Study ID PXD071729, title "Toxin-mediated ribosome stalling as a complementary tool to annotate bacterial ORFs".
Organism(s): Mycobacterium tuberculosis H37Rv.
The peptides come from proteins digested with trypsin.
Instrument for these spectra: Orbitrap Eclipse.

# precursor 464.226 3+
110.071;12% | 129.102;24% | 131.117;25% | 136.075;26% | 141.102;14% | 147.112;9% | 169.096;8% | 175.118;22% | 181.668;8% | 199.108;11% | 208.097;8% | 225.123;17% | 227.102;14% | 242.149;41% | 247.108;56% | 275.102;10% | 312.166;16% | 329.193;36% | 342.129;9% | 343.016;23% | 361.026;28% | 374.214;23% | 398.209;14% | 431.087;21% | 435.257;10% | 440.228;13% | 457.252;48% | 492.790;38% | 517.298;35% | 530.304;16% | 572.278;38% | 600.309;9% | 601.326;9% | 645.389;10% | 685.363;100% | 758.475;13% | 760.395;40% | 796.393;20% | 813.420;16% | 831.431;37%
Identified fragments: 175.118 y1, 374.214 y3, 530.304 y5, 247.108 b2
Peptide: VM(+15.99)VEAADEGVAQR
Posterior probability: 90%
PTMs: oxidation on M2
Elemental formula: C56H95N17O22S
Calculated monoisotopic mass: 1389.6558 Da
Bonds covered: 4 of 12
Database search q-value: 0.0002
From protein: Phosphoglucosamine mutase (glmM, P9WN41)
Residues: 423-435
Another precursor seems to contribute: LQIDQPGR (2+), giving 242.149 b2, 329.193 y3, 457.252 y4, 572.278 y5, 685.363 y6, 813.420 y7